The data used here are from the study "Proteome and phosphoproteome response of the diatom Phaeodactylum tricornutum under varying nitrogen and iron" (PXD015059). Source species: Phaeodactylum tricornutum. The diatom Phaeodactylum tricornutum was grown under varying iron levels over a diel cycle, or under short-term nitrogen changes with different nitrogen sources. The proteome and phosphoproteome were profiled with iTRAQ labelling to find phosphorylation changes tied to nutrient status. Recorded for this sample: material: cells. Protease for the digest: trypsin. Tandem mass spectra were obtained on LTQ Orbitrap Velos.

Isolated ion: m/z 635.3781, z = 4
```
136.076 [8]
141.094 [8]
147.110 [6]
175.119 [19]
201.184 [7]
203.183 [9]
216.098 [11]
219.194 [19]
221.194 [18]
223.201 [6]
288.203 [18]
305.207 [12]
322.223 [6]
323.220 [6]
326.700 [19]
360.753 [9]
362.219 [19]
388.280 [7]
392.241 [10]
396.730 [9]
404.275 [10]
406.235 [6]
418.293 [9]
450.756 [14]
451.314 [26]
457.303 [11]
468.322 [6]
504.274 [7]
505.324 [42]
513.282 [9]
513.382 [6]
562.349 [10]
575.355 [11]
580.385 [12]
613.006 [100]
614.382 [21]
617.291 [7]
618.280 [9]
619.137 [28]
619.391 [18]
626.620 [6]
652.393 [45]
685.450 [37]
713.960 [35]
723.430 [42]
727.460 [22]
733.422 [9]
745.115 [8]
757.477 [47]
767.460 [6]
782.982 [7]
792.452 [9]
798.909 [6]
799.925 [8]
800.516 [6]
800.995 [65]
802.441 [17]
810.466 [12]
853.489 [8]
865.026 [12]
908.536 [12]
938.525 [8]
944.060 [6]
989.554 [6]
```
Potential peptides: {"(itraq8)-SIFASQSSGPLK(itraq8)LYK(itraq8)": 0.99}
Calculated mass: 2537.4985 Da
Bond coverage: 13 of 14
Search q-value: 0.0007
Protein's organism: Phaeodactylum tricornutum
Measured neutral mass: 2537.483 Da
Residues whose order the peaks leave open: P10-L11
Peak assignments: y9(2+) (800.995), y8(2+) (757.477), b3 (652.393), b4 (723.430), b2 (505.324), y6(2+) (685.450), y7(2+) (713.960), y1 (451.314), y3 (727.460), y2 (614.382), b5 (810.466), y4(2+) (580.385), y11(2+) (908.536), y10(2+) (865.026), y6(3+) (457.303), SQ internal (216.098), b1 (392.241), b5-18 (792.452), b6 (938.525), imm(Y) (136.076), y12(2+) (944.060)